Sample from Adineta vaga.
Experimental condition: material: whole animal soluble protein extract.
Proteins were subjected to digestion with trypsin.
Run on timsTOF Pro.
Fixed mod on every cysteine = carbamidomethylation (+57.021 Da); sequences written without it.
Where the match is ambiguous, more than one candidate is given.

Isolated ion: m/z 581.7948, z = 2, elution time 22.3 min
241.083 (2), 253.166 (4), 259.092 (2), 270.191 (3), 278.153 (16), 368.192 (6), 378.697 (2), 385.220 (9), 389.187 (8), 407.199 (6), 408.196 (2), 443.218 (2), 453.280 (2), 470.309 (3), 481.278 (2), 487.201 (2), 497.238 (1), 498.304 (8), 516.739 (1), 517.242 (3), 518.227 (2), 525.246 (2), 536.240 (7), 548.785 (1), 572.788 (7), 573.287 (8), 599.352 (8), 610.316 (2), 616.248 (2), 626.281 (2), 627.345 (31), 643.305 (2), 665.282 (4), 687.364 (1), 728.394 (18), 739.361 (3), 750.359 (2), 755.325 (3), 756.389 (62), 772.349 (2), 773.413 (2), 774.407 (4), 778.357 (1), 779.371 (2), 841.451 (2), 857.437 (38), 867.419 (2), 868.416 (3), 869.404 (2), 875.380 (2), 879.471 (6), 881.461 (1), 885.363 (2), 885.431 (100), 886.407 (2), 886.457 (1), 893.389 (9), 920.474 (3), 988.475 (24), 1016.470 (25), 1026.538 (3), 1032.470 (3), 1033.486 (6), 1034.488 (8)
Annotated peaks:
278.15  y2
407.20  y3
536.24  y4
665.28  y5
778.36  y6
893.39  y7
525.25  y8^2+
270.19  b2
385.22  b3
498.30  b4
627.35  b5
756.39  b6
378.70  b6^2+
885.43  b7
443.22  b7^2+
1016.47  b8
389.19  y3-18
518.23  y4-18
875.38  y7-18
1032.47  y8-17
516.74  y8-17^2+
253.17  b2-17
368.19  b3-17
481.28  b4-17
610.32  b5-17
739.36  b6-17
867.42  b7-18
868.42  b7-17
470.31  a4
599.35  a5
728.39  a6
857.44  a7
988.48  a8
572.79  parent-18^2+
573.29  parent-17^2+
241.08  internal-EE-18
259.09  internal-EE
487.20  internal-DIEE
Shortlist:
  LRDIEEEMK, probability 99%
Modifications: none
Error: +4.4 ppm
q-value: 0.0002
Residues the ladder does not order: none